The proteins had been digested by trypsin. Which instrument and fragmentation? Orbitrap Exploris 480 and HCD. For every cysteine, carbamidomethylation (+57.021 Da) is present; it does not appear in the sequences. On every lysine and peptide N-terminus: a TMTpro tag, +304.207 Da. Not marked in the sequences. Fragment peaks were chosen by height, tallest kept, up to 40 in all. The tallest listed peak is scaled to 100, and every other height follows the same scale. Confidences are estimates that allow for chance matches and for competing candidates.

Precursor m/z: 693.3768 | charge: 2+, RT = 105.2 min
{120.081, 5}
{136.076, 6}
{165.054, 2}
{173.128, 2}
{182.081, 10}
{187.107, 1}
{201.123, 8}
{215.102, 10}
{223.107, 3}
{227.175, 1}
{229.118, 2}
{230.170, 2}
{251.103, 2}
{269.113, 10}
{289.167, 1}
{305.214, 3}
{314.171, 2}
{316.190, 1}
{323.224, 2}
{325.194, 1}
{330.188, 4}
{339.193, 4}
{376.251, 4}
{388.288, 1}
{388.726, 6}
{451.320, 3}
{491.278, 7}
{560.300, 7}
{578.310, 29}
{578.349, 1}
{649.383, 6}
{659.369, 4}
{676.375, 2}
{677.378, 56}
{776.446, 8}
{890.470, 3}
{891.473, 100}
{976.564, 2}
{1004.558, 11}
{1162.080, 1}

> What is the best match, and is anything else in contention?
1. ADSVVDLLSY (0.99)

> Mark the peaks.
- 891.473: b6
- 677.378: b4
- 578.310: b3
- 1004.558: b7
- 215.102: internal VD
- 182.081: y1
- 269.113: y2
- 201.123: internal LS
- 776.446: b5
- 560.300: b3-18
- 491.278: b2
- 136.076: Imm-Y
- 649.383: a4
- 376.251: b1
- 659.369: b4-18
- 305.214: tag ion
- 976.564: a7
- 314.171: internal VVD
- 229.118: internal DL
- 251.103: y2-18
- 173.128: internal LS-28
- 187.107: internal SV
- 227.175: internal LL